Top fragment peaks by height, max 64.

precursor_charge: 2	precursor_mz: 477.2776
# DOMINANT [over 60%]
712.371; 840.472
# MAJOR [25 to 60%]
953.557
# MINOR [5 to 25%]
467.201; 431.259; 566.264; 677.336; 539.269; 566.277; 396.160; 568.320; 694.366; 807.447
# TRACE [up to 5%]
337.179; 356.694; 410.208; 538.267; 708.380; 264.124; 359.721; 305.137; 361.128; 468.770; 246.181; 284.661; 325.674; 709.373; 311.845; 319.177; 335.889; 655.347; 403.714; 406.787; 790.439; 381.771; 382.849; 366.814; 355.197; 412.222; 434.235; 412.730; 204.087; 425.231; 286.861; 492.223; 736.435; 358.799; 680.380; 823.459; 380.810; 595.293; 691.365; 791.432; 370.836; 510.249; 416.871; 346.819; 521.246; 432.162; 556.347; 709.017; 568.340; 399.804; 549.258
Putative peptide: IKGSHNAVK
P(correct): 0.99
Runners-up: none close
Elemental formula: C41H72N14O12
Bonds covered: 8 of 8
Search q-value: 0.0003
Protein: Electron transfer flavoprotein-ubiquinone oxidoreductase (fzeA, A0A0H3C7Z9)
Residues: 339-347
Protein's organism: Caulobacter vibrioides
Order not shown by the fragments: none
Ion assignments: y2 at 246.181, y4 at 431.259, y5 at 568.320, y5++ at 284.661, y6 at 655.347, y7 at 712.371, y7++ at 356.694, y8 at 840.472, b6++ at 319.177, b7 at 708.380, b8 at 807.447, y7-H2O at 694.366, y8-NH3++ at 412.222, b7-NH3 at 691.365, a7 at 680.380, prec-NH3++ at 468.770, prec at 953.557, int. GSHN at 396.160

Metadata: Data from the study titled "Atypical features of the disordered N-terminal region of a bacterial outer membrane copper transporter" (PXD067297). The sample originates from Caulobacter vibrioides NA1000. Recorded for this sample: strain: NA1000; medium: PYE. Proteolysis: trypsin. Acquisition instrument: timsTOF Pro.